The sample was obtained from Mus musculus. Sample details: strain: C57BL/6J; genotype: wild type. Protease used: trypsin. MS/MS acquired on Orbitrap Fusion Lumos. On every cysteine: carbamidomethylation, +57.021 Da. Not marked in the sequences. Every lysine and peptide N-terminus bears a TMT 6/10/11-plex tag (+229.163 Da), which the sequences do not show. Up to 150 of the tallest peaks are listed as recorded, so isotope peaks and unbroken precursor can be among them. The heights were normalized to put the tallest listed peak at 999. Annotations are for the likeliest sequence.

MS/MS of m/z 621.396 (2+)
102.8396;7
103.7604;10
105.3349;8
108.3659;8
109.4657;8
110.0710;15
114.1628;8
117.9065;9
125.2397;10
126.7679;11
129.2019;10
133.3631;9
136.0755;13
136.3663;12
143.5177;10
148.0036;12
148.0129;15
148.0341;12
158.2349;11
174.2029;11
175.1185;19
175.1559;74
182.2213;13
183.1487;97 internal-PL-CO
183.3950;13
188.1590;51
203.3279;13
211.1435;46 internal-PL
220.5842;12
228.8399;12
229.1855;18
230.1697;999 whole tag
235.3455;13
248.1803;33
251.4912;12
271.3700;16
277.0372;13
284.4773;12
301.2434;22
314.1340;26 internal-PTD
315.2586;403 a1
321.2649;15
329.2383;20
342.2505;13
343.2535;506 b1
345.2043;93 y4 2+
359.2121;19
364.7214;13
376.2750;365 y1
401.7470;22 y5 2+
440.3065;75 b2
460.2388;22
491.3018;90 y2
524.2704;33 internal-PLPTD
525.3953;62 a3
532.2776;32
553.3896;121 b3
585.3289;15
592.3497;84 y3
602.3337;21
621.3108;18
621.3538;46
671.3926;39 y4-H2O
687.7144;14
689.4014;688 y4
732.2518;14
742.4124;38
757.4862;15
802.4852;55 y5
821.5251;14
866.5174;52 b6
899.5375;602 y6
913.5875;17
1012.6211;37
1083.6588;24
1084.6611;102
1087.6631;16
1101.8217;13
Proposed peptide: LPLPTDK
Confidence in the match: very strong, 99%
Runners-up: none
Chemical formula: C52[13C]8H102N10[15N]2O15
Backbone bonds with an ion: 6 of 6
Source protein: Tudor domain-containing protein 7 (Tdrd7, Q8K1H1)
Position in protein: 394-400
Order taken from the database: none